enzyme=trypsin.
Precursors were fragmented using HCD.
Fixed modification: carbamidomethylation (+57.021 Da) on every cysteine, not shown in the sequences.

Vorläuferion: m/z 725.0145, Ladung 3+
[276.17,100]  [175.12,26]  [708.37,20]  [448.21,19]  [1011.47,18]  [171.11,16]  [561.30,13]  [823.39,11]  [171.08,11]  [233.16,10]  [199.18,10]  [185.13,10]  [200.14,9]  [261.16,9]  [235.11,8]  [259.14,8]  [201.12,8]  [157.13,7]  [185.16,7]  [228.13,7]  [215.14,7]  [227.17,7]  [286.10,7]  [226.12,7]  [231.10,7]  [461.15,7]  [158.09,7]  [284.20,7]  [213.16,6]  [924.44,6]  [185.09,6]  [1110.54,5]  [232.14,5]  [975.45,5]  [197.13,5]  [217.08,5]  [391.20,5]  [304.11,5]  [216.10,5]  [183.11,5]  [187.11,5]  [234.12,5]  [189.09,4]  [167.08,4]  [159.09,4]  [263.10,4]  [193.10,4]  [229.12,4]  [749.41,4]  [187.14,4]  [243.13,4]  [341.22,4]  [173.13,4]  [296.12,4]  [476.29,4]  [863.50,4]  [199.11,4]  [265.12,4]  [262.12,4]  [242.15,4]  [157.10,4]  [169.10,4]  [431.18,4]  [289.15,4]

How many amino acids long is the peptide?
20 residues long.

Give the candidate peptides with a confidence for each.
GILGYTEDDVVSTDFIGDTR
ID confidence: 0.99
Also possible: nothing close

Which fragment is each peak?
158.09,y1-NH3
169.10,internal VS-H2O
171.08,internal ST-H2O
171.11,b2
175.12,y1
187.11,internal VS
189.09,internal ST
199.18,internal IL-CO
216.10,y4-NH3 2+
217.08,internal TD
227.17,internal IL
231.10,internal TE
233.16,internal FI-CO
235.11,internal DF-CO
259.14,y2-NH3
261.16,internal FI
263.10,internal DF
265.12,internal YT
276.17,y2
284.20,b3
286.10,internal STD-H2O
304.11,internal STD
341.22,b4
391.20,y3
431.18,y4-NH3
448.21,y4
461.15,internal TEDD
561.30,y5
708.37,y6
823.39,y7
924.44,y8
1011.47,y9
1110.54,y10

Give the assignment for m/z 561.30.
The ion y5 accounts for m/z 561.30: the last 5 residues (IGDTR), charge 1+.

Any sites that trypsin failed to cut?
Missed sites: 0.

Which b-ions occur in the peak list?
b2, b3 and b4.